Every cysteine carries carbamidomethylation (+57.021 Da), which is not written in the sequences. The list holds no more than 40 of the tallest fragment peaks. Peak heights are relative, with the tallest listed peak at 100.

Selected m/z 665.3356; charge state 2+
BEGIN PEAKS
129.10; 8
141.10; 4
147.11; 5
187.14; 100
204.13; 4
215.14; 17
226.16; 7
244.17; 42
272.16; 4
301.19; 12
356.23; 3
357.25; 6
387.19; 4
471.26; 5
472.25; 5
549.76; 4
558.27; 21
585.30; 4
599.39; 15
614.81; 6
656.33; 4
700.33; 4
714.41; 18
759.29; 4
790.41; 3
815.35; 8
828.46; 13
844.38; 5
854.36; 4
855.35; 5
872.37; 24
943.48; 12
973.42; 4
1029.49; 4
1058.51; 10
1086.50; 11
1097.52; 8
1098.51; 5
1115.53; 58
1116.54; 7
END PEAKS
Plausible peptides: no confident match

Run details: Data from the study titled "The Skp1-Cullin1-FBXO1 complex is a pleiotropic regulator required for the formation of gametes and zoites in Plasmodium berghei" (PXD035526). Origin (species): Plasmodium berghei anka. Recorded for this sample: strain: ANKA; extract: anti-HA co-immunoprecipitation. Fragment masses are of low resolution, good to about 0.5 m/z.